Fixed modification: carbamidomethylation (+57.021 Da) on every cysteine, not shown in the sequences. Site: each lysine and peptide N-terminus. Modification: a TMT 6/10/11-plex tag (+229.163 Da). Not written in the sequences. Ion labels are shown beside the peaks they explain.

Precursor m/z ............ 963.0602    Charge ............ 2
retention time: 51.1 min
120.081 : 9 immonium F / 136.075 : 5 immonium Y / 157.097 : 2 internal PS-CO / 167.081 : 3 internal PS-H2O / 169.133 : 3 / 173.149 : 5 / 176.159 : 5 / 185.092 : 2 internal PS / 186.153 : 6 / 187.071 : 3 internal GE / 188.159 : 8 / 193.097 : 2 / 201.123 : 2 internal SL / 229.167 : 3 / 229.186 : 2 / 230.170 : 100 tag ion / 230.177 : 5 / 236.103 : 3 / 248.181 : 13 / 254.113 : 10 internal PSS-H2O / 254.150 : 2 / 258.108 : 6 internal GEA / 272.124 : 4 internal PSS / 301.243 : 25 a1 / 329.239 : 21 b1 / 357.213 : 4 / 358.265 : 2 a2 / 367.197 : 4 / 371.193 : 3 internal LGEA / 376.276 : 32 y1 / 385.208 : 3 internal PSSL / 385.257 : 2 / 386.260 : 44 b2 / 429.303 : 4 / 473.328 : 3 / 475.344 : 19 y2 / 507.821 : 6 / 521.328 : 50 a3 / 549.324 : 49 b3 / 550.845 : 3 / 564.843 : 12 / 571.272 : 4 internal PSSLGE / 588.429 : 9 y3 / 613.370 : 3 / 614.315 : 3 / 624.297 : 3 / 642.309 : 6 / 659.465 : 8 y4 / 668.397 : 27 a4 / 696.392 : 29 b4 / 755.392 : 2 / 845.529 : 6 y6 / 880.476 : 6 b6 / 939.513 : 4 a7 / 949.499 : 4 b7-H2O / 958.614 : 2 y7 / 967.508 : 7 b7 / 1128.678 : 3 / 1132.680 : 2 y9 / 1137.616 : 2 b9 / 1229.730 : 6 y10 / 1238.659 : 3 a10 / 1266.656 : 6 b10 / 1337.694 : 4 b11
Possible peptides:
  VGYFPSSLGEAIVK: confident
PTMs: only the fixed ones
Elemental formula: C85[13C]8H147N17[15N]2O24
Calculated monoisotopic mass: 1924.1075 Da
Share of listed intensity explained: 82%
Bonds covered: 13 of 13
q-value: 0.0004
From protein: Caskin-1 (Caskin1, Q8VHK2)
Species: Rattus norvegicus
Measured neutral mass: 1924.106 Da

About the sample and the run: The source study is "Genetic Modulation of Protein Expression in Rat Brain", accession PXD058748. Taxonomy: Rattus norvegicus. Whole brain lysed in urea, Lys-C and trypsin digestion, 11-plex or 16-plex TMT labelling, offline basic reversed-phase fractionation, acidic LC-MS/MS on Orbitrap Fusion. Sample details: material: whole brain. For digestion, trypsin was used. Spectra were recorded on Orbitrap Fusion using HCD fragmentation.